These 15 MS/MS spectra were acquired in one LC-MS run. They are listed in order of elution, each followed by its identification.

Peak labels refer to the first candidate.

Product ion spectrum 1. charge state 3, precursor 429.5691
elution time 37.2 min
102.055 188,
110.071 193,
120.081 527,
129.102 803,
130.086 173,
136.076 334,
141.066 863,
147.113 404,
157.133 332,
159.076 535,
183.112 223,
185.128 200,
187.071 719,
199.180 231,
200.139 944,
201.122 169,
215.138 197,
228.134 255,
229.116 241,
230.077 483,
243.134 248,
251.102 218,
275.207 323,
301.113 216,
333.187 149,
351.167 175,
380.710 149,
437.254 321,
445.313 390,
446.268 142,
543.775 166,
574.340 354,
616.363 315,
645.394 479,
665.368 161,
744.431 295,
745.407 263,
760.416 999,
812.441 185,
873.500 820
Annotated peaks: 760.416 y7+, 873.500 y8+, 129.102 y1-H2O+, 187.071 b2+, 159.076 a2+, 645.394 y6+, 147.113 y1+, 445.313 y4+, 275.207 y2+, 437.254 y8++, 301.113 b3+, 102.055 immonium E, 130.086 y1-NH3+, 380.710 y7++
Match: ADNILDAEGIKK - confident, 99%
Calculated monoisotopic mass: 1285.6878 Da
Precursor mass error: -1.8 ppm
Observed mass: 1285.685 Da
Order taken from the database: A1-D2, A7-E8, G9-I10

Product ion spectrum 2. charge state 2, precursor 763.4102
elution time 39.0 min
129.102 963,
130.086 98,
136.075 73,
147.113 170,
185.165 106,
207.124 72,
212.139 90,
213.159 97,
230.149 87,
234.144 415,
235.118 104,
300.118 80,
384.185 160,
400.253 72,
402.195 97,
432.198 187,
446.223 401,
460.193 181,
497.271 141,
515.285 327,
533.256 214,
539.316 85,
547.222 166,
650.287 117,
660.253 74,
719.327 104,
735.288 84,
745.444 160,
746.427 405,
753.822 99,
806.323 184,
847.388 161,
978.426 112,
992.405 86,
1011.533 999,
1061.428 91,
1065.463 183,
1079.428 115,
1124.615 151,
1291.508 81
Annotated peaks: 1011.533 y8+, 129.102 y1-H2O+, 515.285 b5+, 147.113 y1+, 384.185 b4-H2O+, 1124.615 y9+, 497.271 b5-H2O+, 130.086 y1-NH3+, 402.195 b4+, 539.316 y4+, 136.075 immonium Y, 400.253 GTKI internal
Match: DGTKIPMMITYKK - fairly confident, 90%
Calculated monoisotopic mass: 1524.8044 Da
Precursor mass error: +0.9 ppm
Observed mass: 1524.806 Da
Order taken from the database: D1-K4, P6-I9, T10-K12

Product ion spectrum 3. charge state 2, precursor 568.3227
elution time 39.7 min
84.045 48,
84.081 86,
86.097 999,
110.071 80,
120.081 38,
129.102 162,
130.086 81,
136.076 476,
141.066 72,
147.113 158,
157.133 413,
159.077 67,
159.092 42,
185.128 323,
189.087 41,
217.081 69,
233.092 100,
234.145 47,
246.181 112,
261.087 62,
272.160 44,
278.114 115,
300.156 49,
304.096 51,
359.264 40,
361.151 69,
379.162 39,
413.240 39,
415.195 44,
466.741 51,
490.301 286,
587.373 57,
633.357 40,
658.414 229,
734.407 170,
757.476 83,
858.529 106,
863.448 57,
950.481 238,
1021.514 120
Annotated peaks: 86.097 immonium L/I, 136.076 immonium Y, 658.414 y6+, 129.102 y1-H2O+, 147.113 y1+, 278.114 b2+, 246.181 y2+, 858.529 y8+, 84.081 immonium K-NH3, 757.476 y7+, 130.086 y1-NH3+, 361.151 b3-H2O+, 261.087 b2-NH3+, 587.373 y5+, 300.156 AVE internal, 84.045 immonium E-H2O, 272.160 TVA internal, 359.264 y3+, 413.240 AVEI internal, 379.162 b3+
Match: YNTVAVEIVK - confident, 99%
Calculated monoisotopic mass: 1134.6285 Da
Precursor mass error: +2.1 ppm
Observed mass: 1134.631 Da
Order taken from the database: Y1-N2, V6-E7

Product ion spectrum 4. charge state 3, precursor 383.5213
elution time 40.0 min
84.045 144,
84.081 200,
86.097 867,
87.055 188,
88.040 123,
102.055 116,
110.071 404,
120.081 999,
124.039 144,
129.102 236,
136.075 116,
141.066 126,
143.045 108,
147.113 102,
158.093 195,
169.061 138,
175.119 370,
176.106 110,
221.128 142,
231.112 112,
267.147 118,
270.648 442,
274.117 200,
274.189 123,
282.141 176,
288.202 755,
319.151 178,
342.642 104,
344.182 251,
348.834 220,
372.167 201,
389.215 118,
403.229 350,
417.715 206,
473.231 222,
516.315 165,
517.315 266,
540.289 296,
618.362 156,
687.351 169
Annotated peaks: 120.081 immonium F, 86.097 immonium L/I, 288.202 y2+, 270.648 y4++, 110.071 immonium H, 175.119 y1+, 403.229 y3+, 540.289 y4+, 344.182 y5++, 473.231 y7-H2O++, 417.715 y6++, 158.093 a2+, 87.055 a1+, 687.351 y5+, 84.045 immonium E-H2O, 169.061 b2-NH3+, 88.040 immonium D, 102.055 immonium E
Match: NAEFFHDIR - confident, 99%
Calculated monoisotopic mass: 1147.5411 Da
Precursor mass error: +0.9 ppm
Observed mass: 1147.542 Da
Order taken from the database: N1-E3

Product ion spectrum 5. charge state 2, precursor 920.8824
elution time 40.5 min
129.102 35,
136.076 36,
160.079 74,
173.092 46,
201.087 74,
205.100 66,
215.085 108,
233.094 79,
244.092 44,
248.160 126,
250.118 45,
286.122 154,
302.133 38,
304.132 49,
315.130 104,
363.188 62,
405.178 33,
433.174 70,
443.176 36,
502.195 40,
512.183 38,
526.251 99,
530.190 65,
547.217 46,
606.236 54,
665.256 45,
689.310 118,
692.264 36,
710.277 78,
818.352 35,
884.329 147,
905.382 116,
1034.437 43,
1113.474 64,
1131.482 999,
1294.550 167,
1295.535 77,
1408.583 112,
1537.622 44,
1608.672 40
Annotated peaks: 1131.482 y9+, 1294.550 y10+, 286.122 b3-H2O+, 248.160 y2+, 689.310 y5+, 905.382 y7+, 1408.583 y11+, 215.085 b2-H2O+, 315.130 AEN internal, 526.251 y4+, 233.094 b2+, 710.277 b6+, 201.087 AE internal, 433.174 b4+, 205.100 a2+, 530.190 b5-NH3+, 1113.474 y9-H2O+, 363.188 y3+, 606.236 PESEY internal, 304.132 b3+, 547.217 b5+, 173.092 TA internal, 244.092 EN internal, 1537.622 y12+, 1034.437 y8+, 1608.672 y13+, 302.133 TAE internal, 692.264 b6-H2O+, 136.076 immonium Y, 443.176 PESE internal, 129.102 y1-H2O+, 818.352 y6+, 405.178 a4+
Match: MTAENYPESEYYDTK - confident, 99%
Calculated monoisotopic mass: 1839.7509 Da
Precursor mass error: -0.4 ppm
Observed mass: 1839.750 Da
Order taken from the database: M1-T2, T14-K15

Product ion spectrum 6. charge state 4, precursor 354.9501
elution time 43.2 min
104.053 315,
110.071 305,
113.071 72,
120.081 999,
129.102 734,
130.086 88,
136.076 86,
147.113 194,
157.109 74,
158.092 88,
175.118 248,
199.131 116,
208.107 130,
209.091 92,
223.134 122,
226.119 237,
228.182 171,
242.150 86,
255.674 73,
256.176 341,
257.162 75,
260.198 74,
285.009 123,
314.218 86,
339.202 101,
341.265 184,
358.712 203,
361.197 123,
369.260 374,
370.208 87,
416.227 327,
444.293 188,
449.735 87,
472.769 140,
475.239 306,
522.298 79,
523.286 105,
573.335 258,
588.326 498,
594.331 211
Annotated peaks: 588.326 y4+, 416.227 y6++, 104.053 immonium M, 475.239 y3+, 175.118 y1+, 358.712 y5++, 472.769 y7++, 361.197 y2+, 158.092 y1-NH3+, 522.298 y8++, 157.109 y1-H2O+
Match: MKNVLDKLNWR - confident, 99%
Calculated monoisotopic mass: 1415.7707 Da
Precursor mass error: +0.4 ppm
Observed mass: 1415.771 Da
Order taken from the database: M1-N3

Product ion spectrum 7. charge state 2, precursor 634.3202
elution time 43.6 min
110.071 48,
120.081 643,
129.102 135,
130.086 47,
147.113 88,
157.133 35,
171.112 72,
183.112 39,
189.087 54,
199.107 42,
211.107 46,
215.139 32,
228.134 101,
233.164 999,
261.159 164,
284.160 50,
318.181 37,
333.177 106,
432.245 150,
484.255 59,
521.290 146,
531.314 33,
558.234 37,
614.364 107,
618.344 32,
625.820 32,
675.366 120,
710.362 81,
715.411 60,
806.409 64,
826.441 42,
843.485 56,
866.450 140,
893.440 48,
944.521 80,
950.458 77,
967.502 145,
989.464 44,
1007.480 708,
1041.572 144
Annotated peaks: 233.164 a2+, 1007.480 y11+, 120.081 immonium F, 261.159 b2+, 432.245 y4+, 129.102 y1-H2O+, 675.366 y7+, 333.177 y3+, 147.113 y1+, 950.458 y10+, 171.112 IG internal, 806.409 y8+, 893.440 y9+, 130.086 y1-NH3+, 989.464 y11-H2O+, 318.181 b3+, 531.314 y5+, 618.344 y6+
Match: FIGGSMGSVVGEK - confident, 99%
Calculated monoisotopic mass: 1266.6278 Da
Precursor mass error: -1.6 ppm
Observed mass: 1266.626 Da
Order taken from the database: F1-I2, G11-E12
Likely co-fragmented peptide: INPTQTPAWIK [z=2] - 228.134 b2+, 614.364 y5+, 715.411 y6+, 944.521 y8+, 1041.572 y9+

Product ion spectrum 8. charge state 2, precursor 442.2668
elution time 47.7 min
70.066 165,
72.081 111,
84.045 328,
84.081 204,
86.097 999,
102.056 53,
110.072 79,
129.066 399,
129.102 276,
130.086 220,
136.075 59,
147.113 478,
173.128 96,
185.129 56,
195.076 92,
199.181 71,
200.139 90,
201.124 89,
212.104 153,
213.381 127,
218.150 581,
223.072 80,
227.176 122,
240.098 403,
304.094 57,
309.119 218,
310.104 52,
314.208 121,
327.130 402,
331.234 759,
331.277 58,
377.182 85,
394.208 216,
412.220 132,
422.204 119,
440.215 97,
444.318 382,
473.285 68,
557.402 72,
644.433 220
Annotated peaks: 86.097 immonium L/I, 331.234 y3+, 218.150 y2+, 147.113 y1+, 240.098 b2+, 327.130 b3+, 444.318 y4+, 84.045 a1+, 129.102 y1-H2O+, 644.433 y6+, 130.086 y1-NH3+, 309.119 b3-H2O+, 84.081 immonium K-NH3, 212.104 a2+, 412.220 a4+, 227.176 LI internal, 314.208 y3-NH3+, 422.204 b4-H2O+, 440.215 b4+, 200.139 y2-H2O+, 201.124 y2-NH3+, 223.072 b2-NH3+, 557.402 y5+, 199.181 LI-CO internal, 185.129 LA internal, 310.104 b3-NH3+
Match: (pyro)-QQSLILAK - confident, 99%
Calculated monoisotopic mass: 882.5175 Da
Precursor mass error: +1.8 ppm
Observed mass: 882.519 Da
Order taken from the database: Q1-Q2

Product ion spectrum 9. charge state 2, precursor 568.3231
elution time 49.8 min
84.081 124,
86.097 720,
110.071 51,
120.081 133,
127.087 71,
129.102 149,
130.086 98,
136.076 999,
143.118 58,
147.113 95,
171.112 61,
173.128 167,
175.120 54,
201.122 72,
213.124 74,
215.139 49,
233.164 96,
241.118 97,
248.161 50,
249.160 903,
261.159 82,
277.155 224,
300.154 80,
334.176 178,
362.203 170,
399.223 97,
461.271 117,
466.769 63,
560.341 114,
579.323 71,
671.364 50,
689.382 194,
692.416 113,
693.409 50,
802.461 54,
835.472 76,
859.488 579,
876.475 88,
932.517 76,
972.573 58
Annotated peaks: 136.076 immonium Y, 249.160 a2+, 86.097 immonium L/I, 859.488 y8+, 277.155 b2+, 689.382 y6+, 334.176 b3+, 362.203 y3+, 129.102 y1-H2O+, 84.081 immonium K-NH3, 461.271 y4+, 560.341 y5+, 130.086 y1-NH3+, 399.223 GLEV internal, 147.113 y1+, 300.154 GLE internal, 171.112 LG internal, 972.573 y9+, 143.118 LG-CO internal, 802.461 y7+, 248.161 y2+
Match: YLGLEVVNTK - confident, 99%
Calculated monoisotopic mass: 1134.6285 Da
Precursor mass error: +2.8 ppm
Observed mass: 1134.632 Da
Order taken from the database: none

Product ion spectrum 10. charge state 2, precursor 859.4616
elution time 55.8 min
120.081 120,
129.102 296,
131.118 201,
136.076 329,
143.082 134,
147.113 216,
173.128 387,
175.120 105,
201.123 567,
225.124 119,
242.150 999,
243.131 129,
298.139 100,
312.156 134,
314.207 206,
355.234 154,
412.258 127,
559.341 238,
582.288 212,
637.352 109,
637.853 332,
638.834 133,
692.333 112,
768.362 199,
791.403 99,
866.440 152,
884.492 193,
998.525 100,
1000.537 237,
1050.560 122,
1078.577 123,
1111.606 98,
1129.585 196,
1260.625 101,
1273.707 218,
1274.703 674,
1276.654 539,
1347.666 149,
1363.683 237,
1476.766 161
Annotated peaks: 242.150 b2+, 1276.654 y12+, 136.076 immonium Y, 129.102 y1-H2O+, 1363.683 y13+, 147.113 y1+, 582.288 y5+, 1476.766 y14+, 355.234 b3+, 866.440 y8+, 638.834 y12++, 1050.560 y10+, 225.124 b2-NH3+, 298.139 PEA internal
Match: LQISPEAINAVYTNGK - fairly confident, 90%
Calculated monoisotopic mass: 1716.9046 Da
Precursor mass error: +2.3 ppm
Observed mass: 1716.909 Da
Order taken from the database: L1-Q2, P5-E6, A7-I8, N9-V11, Y12-G15

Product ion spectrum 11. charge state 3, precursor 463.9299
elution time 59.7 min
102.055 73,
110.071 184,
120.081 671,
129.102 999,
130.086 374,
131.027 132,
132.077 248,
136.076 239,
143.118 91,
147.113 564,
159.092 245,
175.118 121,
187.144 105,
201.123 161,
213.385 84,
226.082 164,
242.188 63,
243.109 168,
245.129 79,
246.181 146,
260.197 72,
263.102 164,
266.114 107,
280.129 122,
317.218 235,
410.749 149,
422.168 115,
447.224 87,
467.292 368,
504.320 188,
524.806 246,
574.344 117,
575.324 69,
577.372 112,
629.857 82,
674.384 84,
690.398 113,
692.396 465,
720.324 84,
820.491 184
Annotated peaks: 129.102 y1-H2O+, 120.081 immonium F, 147.113 y1+, 692.396 y6+, 130.086 y1-NH3+, 467.292 y8++, 524.806 y9++, 317.218 y3+, 820.491 y7+, 243.109 b2+, 226.082 b2-NH3+, 410.749 y7++, 246.181 y2+, 574.344 y10++, 577.372 y5+, 447.224 DLFA internal, 674.384 y6-H2O+, 629.857 y11-NH3++, 242.188 IK internal
Match: NQVDIKDLFAVK - confident, 99%
Calculated monoisotopic mass: 1388.7664 Da
Precursor mass error: +1.1 ppm
Observed mass: 1388.768 Da
Order taken from the database: N1-Q2, L8-F9

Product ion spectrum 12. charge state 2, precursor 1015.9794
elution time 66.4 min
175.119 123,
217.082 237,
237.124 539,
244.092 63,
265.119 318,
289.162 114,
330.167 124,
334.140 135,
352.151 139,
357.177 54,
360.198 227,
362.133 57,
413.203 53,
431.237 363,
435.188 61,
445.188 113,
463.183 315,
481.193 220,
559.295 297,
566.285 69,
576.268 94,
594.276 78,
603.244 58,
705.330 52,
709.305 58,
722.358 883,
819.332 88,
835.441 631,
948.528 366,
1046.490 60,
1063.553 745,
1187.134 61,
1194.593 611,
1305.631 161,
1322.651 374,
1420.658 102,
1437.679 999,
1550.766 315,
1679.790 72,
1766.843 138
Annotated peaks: 1437.679 y12+, 722.358 y6+, 1063.553 y9+, 835.441 y7+, 1194.593 y10+, 237.124 a2+, 1322.651 y11+, 948.528 y8+, 431.237 y4+, 265.119 b2+, 1550.766 y13+, 463.183 b4-H2O+, 559.295 y5+, 217.082 SE internal, 360.198 y3+, 481.193 b4+, 1305.631 y11-NH3+, 352.151 b3+, 1766.843 y15+, 334.140 b3-H2O+, 330.167 SEI internal, 175.119 y1+, 289.162 y2+, 1420.658 y12-NH3+, 576.268 b5-H2O+, 594.276 b5+, 566.285 a5+, 244.092 DQ internal, 709.305 b6+, 357.177 IDQ internal, 705.330 y6-NH3+
Match: TYSEIDQMDIIYQAANR - confident, 99%
Calculated monoisotopic mass: 2029.9415 Da
Precursor mass error: +1.3 ppm
Observed mass: 2029.944 Da
Order taken from the database: T1-Y2

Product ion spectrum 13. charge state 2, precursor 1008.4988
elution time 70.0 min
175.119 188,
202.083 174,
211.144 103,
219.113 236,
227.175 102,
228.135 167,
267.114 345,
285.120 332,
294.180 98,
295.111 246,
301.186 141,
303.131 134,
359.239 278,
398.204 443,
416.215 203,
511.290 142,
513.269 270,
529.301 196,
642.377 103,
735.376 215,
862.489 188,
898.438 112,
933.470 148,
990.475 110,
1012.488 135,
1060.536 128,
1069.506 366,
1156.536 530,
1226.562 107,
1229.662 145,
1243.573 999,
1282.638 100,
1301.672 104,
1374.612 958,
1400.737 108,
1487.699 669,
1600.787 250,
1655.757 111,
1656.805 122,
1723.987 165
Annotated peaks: 1243.573 y12+, 1374.612 y13+, 1487.699 y14+, 1156.536 y11+, 398.204 b4-H2O+, 1069.506 y10+, 285.120 b3-H2O+, 359.239 y3+, 1600.787 y15+, 735.376 y7+, 416.215 b4+, 529.301 b5+, 175.119 y1+, 202.083 b2+, 511.290 b5-H2O+, 1012.488 y9+, 303.131 b3+, 898.438 y8+, 1226.562 y12-NH3+, 642.377 b6+, 227.175 LL internal
Match: NSTLLLMSSGNYGGFDLAR - confident, 99%
Calculated monoisotopic mass: 2014.9782 Da
Precursor mass error: +2.4 ppm
Observed mass: 2014.983 Da
Order taken from the database: N1-S2, G13-D16, L17-A18

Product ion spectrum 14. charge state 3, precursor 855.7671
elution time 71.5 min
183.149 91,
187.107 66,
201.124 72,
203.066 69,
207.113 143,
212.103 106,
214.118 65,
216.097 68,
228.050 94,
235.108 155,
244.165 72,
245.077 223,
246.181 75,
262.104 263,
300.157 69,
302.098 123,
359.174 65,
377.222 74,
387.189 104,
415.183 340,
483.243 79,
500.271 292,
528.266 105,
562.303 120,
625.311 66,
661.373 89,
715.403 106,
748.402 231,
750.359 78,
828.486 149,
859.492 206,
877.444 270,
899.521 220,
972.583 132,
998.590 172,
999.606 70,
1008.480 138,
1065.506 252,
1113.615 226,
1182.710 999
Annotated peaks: 262.104 y2+, 1113.615 b11+, 245.077 y2-NH3+, 899.521 b9+, 998.590 b10+, 828.486 b8+, 715.403 b7+, 359.174 PNF internal
Match: LKGDLSTLAVDPNFYINSQQVNE - fairly confident, 90%
Calculated monoisotopic mass: 2564.2758 Da
Precursor mass error: +1.4 ppm
Observed mass: 2564.279 Da
Order taken from the database: L1-T7, P12-V21, N22-E23
Likely co-fragmented peptide: LGEDIPIIGLTATATPK [z=2] - 244.165 y2+, 300.157 b3+, 415.183 b4+, 528.266 b5+, 859.492 y9+, 1182.710 y12+

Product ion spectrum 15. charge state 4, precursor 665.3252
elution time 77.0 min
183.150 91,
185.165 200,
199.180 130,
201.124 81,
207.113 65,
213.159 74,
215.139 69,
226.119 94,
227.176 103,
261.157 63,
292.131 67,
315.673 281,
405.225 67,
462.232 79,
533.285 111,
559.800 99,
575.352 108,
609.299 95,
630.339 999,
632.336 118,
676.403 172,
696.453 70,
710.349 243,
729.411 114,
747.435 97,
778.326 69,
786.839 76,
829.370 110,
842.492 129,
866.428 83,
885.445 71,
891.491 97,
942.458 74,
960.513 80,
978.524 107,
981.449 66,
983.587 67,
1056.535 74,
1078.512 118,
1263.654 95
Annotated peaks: 630.339 y5+, 315.673 y5++, 842.492 y7+, 729.411 y6+, 533.285 y4+, 786.839 b13++, 1056.535 y17-NH3++, 778.326 b13-NH3++, 405.225 y3+
Match: ANNDDTIWVHDYQLMLVPQMVR - fairly confident, 90%
Calculated monoisotopic mass: 2657.2730 Da
Precursor mass error: -0.5 ppm
Observed mass: 2657.272 Da
Order taken from the database: A1-Q13, L14-M15, M20-R22

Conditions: The sample was taken from Maribacter sp. MAR_2009_72. The sample: strain: MAR_2009_72 (DSM 29384); material: cells; medium: HaHa_100V with 0.3 g/L casamino acids; treatment: galactose; dose: 2 g/L; time: harvest at OD600 0.25. The peptides come from proteins digested with trypsin. Data were collected with HCD fragmentation on Q Exactive HF.